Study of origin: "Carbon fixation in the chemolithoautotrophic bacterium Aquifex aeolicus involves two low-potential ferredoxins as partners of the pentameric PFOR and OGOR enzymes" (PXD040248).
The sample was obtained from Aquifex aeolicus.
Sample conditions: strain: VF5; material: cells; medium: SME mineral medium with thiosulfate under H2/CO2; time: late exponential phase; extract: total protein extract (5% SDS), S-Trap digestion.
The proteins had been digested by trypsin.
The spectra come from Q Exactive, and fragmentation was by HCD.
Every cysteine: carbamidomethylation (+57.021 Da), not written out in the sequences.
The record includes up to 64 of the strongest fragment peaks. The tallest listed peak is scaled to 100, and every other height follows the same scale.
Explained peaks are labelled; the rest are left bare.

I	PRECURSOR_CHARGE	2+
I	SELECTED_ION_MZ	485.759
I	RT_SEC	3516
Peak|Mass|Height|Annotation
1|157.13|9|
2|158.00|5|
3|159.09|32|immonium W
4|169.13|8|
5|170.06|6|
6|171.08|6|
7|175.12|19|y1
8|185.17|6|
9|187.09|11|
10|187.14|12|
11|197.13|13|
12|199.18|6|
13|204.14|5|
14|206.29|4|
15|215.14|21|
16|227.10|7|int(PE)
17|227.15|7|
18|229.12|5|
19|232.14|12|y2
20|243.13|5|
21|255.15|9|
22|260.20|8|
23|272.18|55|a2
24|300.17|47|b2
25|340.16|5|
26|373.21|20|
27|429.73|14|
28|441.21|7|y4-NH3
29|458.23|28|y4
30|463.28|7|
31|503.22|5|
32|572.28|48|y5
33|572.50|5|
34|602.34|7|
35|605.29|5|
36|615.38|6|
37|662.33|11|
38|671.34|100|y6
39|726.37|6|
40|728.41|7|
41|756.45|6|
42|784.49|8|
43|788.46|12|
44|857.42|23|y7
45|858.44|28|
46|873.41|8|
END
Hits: {"IWVNPEGR": "99%"}
Mods: none | Elemental formula: C44H67N13O12 | Calculated mass: 969.5032 Da | Matched intensity: 56% | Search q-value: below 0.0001 | Protein: Uncharacterized protein aq_1982 (aq_1982, O67790) | Taxon: Aquifex aeolicus